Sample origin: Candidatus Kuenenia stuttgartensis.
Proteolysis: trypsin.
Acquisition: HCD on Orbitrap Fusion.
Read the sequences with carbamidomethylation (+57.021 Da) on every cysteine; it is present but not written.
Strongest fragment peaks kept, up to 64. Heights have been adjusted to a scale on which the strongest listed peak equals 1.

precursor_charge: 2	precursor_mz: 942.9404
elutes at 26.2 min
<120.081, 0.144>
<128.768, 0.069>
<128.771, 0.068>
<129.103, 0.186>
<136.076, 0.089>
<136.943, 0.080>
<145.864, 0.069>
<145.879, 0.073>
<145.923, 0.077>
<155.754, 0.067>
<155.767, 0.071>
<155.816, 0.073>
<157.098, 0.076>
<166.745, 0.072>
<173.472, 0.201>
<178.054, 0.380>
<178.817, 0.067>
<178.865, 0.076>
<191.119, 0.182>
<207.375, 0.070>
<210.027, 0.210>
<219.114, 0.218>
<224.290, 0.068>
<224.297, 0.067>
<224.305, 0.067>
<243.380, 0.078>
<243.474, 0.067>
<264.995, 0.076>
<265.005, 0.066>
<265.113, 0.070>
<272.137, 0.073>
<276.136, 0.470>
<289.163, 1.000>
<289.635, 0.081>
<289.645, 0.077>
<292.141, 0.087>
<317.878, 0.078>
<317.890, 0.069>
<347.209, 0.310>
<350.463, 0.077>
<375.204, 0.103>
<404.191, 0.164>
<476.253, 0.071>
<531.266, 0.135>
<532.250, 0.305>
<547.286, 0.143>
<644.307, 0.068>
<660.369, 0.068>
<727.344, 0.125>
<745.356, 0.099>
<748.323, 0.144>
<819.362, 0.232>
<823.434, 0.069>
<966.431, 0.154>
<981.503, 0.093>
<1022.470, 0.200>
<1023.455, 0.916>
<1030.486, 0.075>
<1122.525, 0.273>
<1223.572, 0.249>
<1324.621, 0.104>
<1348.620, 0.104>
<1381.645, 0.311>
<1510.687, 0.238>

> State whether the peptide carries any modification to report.
Yes. Reportable: deamidation on N17.

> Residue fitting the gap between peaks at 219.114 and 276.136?
The gap equals 57.022 and corresponds to glycine (G), which has a residue mass of 57.021.

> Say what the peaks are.
Imm-F 120.081
int. GV-CO 129.103
int. GV 157.098
a2 191.119
b2 219.114
y2-NH3 272.137
b3 276.136
y2 289.163
a4 347.209
b4 375.204
y3 404.191
y5 532.250
b7-H2O 644.307
b8-H2O 745.356
y7 748.323
y8 819.362
y9 966.431
y10 1023.455
y11 1122.525
y12 1223.572
y13 1324.621
y14 1381.645
y15 1510.687

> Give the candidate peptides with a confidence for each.
AFGVEGTTVGFATDGAN[+0.9840]NR
Match probability: 99%